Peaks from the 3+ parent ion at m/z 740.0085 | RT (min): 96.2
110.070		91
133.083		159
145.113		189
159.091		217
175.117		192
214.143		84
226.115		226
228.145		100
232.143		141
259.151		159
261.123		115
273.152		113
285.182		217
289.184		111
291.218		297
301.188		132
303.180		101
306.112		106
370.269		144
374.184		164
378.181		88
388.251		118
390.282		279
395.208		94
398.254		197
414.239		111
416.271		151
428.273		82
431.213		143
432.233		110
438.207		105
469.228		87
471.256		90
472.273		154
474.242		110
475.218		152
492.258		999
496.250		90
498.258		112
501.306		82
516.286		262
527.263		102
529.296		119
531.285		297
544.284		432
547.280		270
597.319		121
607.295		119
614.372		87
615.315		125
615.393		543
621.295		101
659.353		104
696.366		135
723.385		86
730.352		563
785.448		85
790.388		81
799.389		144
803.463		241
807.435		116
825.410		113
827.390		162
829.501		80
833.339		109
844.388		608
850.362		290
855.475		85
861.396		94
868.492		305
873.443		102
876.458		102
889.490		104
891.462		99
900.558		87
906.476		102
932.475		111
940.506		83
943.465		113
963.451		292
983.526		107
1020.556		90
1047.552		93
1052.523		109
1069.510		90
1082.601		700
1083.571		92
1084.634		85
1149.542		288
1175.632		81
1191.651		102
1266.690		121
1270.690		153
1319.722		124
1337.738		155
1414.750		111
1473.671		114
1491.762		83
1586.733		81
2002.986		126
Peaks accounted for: 175.117 = y1 +R; 232.143 = y2 +G; 395.208 = y3 +Y; 492.258 = y4 +P; 607.295 = y5 +D; 850.362 = y7 +NE; 963.451 = y8 +L; 1149.542 = y9 +W; 259.151 = b1 +[iTRAQ4plex]-N; 374.184 = b2 +D; 544.284 = b4 +GL; 615.315 = b5 +A; 730.352 = b6 +D; 844.388 = b7 +N; 1069.510 = b9 +PQ; 378.181 = y3-17; 833.339 = y7-17; 527.263 = b4-17; 597.319 = b5-18; 159.091 = imm(W)
Leading candidate: [iTRAQ4plex]-NDGLADNPQWLNEDPYGR
Probability correct: 99%
Lower-ranked matches: n/a
Calculated mass: 2217.0209 Da | Intensity explained: 31% | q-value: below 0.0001

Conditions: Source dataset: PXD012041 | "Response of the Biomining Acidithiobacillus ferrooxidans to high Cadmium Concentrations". Species of origin: Acidithiobacillus ferrooxidans ATCC 53993. Recorded for this sample: strain: ATCC 53993; material: cells; itraq mix: control (114), adapted to 100 mM CdSO4 (115), 60 min shock in 75 mM CdSO4 (116). Enzymatic digestion was performed using trypsin. Mass spectrometer used: TripleTOF 5600.